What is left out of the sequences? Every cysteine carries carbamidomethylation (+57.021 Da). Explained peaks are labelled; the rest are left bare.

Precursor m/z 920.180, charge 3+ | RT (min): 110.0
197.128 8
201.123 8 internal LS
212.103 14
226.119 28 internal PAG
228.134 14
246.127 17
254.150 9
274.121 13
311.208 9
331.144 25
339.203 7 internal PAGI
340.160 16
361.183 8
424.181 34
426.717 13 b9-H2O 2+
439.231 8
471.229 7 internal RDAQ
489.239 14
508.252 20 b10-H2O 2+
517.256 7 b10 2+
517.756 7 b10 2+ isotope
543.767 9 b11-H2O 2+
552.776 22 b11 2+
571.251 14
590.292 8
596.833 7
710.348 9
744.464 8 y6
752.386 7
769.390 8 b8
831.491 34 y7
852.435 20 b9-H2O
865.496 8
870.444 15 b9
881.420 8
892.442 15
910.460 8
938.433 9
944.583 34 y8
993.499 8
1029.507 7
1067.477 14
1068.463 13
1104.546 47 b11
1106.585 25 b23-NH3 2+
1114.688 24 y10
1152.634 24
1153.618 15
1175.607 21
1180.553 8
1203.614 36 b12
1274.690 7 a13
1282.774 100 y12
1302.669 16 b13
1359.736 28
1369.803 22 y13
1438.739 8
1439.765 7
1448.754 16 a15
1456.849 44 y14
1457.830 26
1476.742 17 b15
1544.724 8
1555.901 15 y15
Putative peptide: VRDAQGAATYAVVSSPAGILSLTLLER
Estimated probability: 90%
Molecular formula: C121H204N34O39
Monoisotopic mass: 2757.5025 Da
Matched intensity: 57%
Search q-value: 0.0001
Protein: 4-hydroxyphenylpyruvate dioxygenase-like protein (HPDL, Q96IR7)
Taxon: Homo sapiens
Order not fixed by the main ion series: V1-A8, P16-A17, G18-I19, L22-R27

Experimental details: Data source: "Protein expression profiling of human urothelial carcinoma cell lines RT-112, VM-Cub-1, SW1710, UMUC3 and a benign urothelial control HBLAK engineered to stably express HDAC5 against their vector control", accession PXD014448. Sample species: Homo sapiens. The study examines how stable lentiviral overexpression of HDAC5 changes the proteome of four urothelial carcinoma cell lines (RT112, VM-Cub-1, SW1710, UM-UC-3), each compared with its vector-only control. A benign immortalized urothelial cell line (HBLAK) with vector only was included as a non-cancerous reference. The sample: strain: VM-CUB-1; material: cultured cells; genotype: empty vector control; health: urothelial carcinoma; medium: DMEM GlutaMAX with 10% fetal calf serum. Proteins were subjected to digestion with trypsin. Acquired on Q Exactive with HCD.